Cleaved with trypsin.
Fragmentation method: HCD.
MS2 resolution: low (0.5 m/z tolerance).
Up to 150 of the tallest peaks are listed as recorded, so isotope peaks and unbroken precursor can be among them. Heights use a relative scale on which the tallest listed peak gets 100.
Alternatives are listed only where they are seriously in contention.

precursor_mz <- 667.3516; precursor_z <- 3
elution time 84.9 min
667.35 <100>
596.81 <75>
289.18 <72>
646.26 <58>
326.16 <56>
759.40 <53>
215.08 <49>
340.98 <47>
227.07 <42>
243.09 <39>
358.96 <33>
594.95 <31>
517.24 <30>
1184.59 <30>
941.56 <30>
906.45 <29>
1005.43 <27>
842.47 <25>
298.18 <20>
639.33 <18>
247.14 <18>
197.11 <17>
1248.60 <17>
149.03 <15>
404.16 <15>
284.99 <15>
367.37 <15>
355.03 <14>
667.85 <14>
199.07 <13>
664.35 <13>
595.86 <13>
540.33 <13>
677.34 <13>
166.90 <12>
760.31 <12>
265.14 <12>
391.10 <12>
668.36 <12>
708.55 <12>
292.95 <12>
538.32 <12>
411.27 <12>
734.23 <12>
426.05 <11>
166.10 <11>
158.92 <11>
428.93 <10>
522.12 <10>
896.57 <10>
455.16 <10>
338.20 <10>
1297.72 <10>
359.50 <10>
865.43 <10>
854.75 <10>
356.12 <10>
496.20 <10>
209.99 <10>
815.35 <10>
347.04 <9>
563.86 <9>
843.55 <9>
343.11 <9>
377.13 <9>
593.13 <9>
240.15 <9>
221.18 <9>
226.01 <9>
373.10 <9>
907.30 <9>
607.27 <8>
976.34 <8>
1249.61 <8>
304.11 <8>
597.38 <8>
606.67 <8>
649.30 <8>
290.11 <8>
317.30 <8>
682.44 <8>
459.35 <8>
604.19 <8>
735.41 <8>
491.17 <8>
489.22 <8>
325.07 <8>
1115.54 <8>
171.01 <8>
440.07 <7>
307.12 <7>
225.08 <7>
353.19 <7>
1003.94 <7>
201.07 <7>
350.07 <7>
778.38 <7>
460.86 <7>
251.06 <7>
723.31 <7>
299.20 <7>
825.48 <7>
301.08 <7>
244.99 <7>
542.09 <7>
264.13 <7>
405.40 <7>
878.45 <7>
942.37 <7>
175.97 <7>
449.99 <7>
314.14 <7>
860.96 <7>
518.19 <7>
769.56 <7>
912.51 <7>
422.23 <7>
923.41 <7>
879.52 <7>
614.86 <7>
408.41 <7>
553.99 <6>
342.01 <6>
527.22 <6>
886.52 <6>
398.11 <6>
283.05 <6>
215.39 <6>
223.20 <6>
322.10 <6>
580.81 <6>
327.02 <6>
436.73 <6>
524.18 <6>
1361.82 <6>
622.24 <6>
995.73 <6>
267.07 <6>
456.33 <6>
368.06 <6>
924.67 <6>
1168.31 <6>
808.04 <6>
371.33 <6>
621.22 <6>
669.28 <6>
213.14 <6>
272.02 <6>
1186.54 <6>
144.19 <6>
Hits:
1. ELAPEVIGSVVM[Oxidation]LEIDNR, 0.99
Modifications: oxidation on M12
Elemental formula: C86H146N22O30S
Matched intensity: 25%
Cleavages seen: 13 of 17
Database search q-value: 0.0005
Neutral mass: 1999.033 Da
Assigned peaks: 215.08 is a(2); 225.08 is b(2)-H2O; 243.09 is b(2); 272.02 is y(2)-NH3; 289.18 is y(2); 314.14 is b(3); 404.16 is y(3); 411.27 is b(4); 517.24 is y(4); 518.19 is y(4) iso1; 540.33 is b(5); 622.24 is b(6)-NH3; 639.33 is b(6); 646.26 is y(5); 759.40 is y(6); 760.31 is y(6) iso1; 878.45 is b(9)-H2O; 906.45 is y(7); 907.30 is y(7) iso1; 1005.43 is y(8); 1248.60 is y(11); 1249.61 is y(11) iso1; 1361.82 is y(12)